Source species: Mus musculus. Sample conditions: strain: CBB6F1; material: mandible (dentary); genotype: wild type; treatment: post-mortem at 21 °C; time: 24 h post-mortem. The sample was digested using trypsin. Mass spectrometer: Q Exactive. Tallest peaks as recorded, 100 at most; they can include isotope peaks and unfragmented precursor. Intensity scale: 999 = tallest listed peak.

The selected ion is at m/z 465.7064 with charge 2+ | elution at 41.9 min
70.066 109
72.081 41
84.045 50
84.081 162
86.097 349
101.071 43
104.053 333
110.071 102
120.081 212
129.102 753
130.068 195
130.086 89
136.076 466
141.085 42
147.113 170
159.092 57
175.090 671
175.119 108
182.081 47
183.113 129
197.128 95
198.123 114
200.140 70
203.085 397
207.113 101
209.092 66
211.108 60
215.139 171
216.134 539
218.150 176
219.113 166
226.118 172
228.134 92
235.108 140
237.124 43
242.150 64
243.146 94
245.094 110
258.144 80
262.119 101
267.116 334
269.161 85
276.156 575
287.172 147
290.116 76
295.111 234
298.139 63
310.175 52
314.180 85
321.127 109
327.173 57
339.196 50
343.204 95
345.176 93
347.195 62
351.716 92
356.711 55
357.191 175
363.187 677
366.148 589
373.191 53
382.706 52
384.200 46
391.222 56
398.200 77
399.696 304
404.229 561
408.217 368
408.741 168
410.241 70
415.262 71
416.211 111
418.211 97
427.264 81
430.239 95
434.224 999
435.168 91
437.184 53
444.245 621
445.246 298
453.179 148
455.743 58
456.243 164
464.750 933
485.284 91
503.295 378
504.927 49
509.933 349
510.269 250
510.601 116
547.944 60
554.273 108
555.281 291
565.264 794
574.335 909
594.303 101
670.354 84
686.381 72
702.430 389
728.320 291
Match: MAYMASKE
How sure: confident, 98%
Modified residues: none; Precursor mass error: -0.5 ppm; Intensity explained: 32%; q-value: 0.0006; Neutral mass: 929.398 Da
Labelled peaks: 276.16 -> y2 +KE | 363.19 -> y3 +S | 434.22 -> y4 +A | 565.26 -> y5 +M | 203.09 -> b2 +MA | 366.15 -> b3 +Y | 258.14 -> y2-H2O | 345.18 -> y3-H2O | 416.21 -> y4-H2O | 175.09 -> a2 | 269.16 -> internal ASK-H2O | 287.17 -> internal ASK | 290.12 -> internal MAS | 418.21 -> internal MASK | 437.18 -> internal AYMA | 453.18 -> internal YMAS | 84.05 -> immonium E-H2O | 84.08 -> immonium K-NH3 | 104.05 -> immonium M | 136.08 -> immonium Y